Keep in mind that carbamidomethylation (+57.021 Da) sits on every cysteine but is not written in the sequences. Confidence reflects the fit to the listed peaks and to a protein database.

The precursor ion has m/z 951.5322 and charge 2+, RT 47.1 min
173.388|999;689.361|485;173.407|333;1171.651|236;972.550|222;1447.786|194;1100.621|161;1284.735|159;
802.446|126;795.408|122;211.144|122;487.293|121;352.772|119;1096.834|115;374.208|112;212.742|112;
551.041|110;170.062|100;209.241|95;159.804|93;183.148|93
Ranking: {"LMPIYLAQGLLPSNPFK": "90%"}
Modifications: none
Elemental formula: C91H144N20O22S
Calculated monoisotopic mass: 1901.0485 Da
Precursor mass error: +0.7 ppm
Matched intensity: 48%
Bonds covered: 7 of 16
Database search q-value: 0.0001
Protein's organism: Ferrimicrobium acidiphilum
Precursor neutral mass: 1901.050 Da
Order taken from the database: L1-I4, G9-L10, P12-K17
Peaks accounted for:
int PI-CO 183.148
int PI 211.144
y3-NH3 374.208
int PIYL 487.293
y6 689.361
b7 802.446
y9 972.550
b10 1100.621
y11 1171.651
y12 1284.735
y13 1447.786

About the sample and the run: organism=Ferrimicrobium acidiphilum DSM 19497. Sample details: run type: fraction series; strain: DSM 19497; material: cells; fraction: basic reverse phase fraction 11. Proteins were proteolysed with trypsin. Acquisition details: instrument Orbitrap Fusion, fragmentation HCD.